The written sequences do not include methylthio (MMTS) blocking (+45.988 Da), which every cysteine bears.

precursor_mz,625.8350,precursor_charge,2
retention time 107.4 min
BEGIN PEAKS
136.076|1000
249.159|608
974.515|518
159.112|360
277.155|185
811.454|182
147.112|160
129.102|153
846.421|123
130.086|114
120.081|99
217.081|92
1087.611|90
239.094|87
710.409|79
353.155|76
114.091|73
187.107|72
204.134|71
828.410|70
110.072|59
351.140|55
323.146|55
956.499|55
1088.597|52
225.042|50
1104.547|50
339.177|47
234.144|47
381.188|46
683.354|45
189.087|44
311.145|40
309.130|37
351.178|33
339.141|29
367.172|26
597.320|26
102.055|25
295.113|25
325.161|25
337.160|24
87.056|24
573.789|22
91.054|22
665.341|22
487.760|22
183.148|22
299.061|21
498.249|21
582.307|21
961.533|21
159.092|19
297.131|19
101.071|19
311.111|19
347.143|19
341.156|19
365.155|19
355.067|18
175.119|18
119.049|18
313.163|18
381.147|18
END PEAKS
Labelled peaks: y1 +K (147.112), y4 +ITD[+21.9819] (498.249), y5 +V (597.320), y6 +L (710.409), y7 +T (811.454), y8 +Y (974.515), y8^2 (487.760), y9 +L (1087.611), b2 +YL (277.155), b9 (1104.547), y1-H2O (129.102), y1-NH3 (130.086), y8-H2O (956.499), a2 (249.159), Imm-Y (136.076)
Peptide matches:
1. YLYTLVITDK + a sodium ion in place of a proton (+21.982 Da) (site open), very likely
Protein: Large ribosomal subunit protein eL38 (RPL38, P63173)
Position in protein: 41-50
Species: Homo sapiens
Observed mass: 1249.655 Da

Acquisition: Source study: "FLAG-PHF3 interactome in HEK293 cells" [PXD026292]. Sample: Homo sapiens. Digestion enzyme: trypsin. Fragmentation by HCD; spectra measured on Q Exactive.